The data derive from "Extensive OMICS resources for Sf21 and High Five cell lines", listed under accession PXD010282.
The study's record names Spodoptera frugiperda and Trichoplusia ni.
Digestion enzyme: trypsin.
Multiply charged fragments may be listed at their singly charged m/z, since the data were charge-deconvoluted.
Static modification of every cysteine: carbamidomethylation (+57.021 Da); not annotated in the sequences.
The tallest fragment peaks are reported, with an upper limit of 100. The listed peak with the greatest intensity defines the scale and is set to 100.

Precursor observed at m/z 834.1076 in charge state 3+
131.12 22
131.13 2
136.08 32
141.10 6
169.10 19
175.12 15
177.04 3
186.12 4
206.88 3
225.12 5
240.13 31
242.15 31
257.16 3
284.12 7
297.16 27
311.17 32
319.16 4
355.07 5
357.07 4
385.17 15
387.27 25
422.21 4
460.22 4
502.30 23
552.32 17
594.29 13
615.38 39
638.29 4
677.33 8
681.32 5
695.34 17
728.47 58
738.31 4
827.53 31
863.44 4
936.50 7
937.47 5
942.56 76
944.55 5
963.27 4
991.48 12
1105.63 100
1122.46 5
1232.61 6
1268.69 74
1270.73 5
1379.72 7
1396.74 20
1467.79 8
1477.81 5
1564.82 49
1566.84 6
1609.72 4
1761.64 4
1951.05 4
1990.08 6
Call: LQPAAAPADTPAQYYDVLLDLVR
Reliability: 0.99
PTMs: none; Precursor error: +0.0 ppm; Share of listed intensity explained: 82%; Order not shown by the fragments: L1-Q2, P3-A6, P7-T10, L21-V22
Assignments: {"136.08": "immonium Y", "141.10": "PA-28 internal", "169.10": "PA internal", "175.12": "y1", "225.12": "b2-17", "240.13": "PAA internal", "242.15": "b2", "257.16": "y2-17", "284.12": "PAD internal", "297.16": "QPA internal", "311.17": "PAAA internal", "385.17": "PADT internal", "387.27": "y3", "502.30": "y4", "552.32": "b6", "615.38": "y5", "728.47": "y6", "738.31": "PAQYYD internal", "827.53": "y7", "936.50": "b10", "942.56": "y8", "1105.63": "y9", "1232.61": "b13", "1268.69": "y10", "1379.72": "y11-17", "1396.74": "y11", "1467.79": "y12", "1564.82": "y13"}